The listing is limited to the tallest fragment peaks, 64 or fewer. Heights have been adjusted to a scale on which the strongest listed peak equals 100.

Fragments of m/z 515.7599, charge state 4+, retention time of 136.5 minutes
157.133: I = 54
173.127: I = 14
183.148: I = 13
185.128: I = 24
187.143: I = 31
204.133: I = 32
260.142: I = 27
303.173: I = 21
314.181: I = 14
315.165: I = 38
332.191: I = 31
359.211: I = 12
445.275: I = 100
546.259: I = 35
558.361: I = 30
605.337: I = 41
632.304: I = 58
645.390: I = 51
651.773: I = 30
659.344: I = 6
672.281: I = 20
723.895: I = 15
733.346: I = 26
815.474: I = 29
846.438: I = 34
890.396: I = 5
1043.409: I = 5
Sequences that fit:
#1 MKVFYDKDC[Carbamidomethyl]DLSIIQGK (confidence 99%)
Calculated monoisotopic mass: 2059.0118 Da | Precursor mass error: -0.6 ppm | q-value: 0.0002 | Species: Pseudomonas putida | Order not shown by the fragments: M1-K2, F4-D10, G16-K17
Peak annotations:
| m/z | ion |
|---|---|
| 204.133 | y(2) |
| 260.142 | b(2) |
| 314.181 | y(3)-H2O |
| 315.165 | y(3)-NH3 |
| 332.191 | y(3) |
| 359.211 | b(3) |
| 445.275 | y(4) |
| 558.361 | y(5) |
| 645.390 | y(6) |
| 651.773 | b(10)^2 |

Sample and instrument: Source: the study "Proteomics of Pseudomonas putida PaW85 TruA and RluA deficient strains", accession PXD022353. In terms of species, the sample is from Pseudomonas putida KT2440. Sample conditions: strain: PaW85 (KT2440 isogenic); material: whole cells; genotype: wild type; medium: M9 glucose + casamino acids; time: mid-log phase. enzyme=trypsin. Instrument of acquisition: LTQ Orbitrap XL.